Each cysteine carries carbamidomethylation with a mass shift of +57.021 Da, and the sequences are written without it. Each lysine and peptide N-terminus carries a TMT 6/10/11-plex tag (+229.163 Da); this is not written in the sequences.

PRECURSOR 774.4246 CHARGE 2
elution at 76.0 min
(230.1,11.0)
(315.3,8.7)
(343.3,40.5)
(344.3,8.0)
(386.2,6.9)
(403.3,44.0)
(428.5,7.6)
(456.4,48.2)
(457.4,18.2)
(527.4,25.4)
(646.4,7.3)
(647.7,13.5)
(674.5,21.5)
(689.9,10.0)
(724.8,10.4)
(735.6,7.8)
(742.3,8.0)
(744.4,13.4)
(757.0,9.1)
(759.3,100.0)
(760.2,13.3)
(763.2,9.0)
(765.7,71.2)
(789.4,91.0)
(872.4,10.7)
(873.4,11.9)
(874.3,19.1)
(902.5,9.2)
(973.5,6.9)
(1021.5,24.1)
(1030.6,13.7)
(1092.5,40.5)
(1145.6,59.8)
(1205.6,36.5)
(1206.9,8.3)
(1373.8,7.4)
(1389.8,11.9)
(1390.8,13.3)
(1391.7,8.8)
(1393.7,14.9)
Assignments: 403.3 [y3 +NNR], 759.3 [y6 +LQD], 874.3 [y7 +D], 1021.5 [y8 +F], 1092.5 [y9 +A], 1205.6 [y10 +L], 343.3 [b1 +L], 456.4 [b2 +L], 527.4 [b3 +A], 674.5 [b4 +F], 789.4 [b5 +D], 902.5 [b6 +L], 1030.6 [b7 +Q], 1145.6 [b8 +D], 1373.8 [b10 +NN], 386.2 [y3-17], 742.3 [y6-17], 315.3 [a1], 765.7 [parent-18^2], 457.4 [b2 isotope], 760.2 [y6 isotope]
Candidate peptides:
1. LLAFDLQDNNR: near certain
Modified residues: only the fixed ones; Formula: C65[13C]4H111N18[15N]O21; Precursor error: +2.6 ppm; Matched intensity: 78%; Source protein: Inhibitor of nuclear factor kappa-B kinase subunit epsilon (Ikbke, Q9R0T8); Location: 693-703; Protein's organism: Mus musculus; Order not fixed by the main ion series: none

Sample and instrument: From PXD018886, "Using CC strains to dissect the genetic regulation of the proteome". Sample origin: Mus musculus. Recorded for this sample: material: liver; strain: Collaborative Cross inbred strains (mixed); mixed: 10 Collaborative Cross mice of both sexes plus pooled reference channel. The digest was prepared with trypsin. MS/MS on Orbitrap Fusion Lumos, fragmentation by CID. Low-resolution MS/MS; allow 0.5 m/z on fragment masses.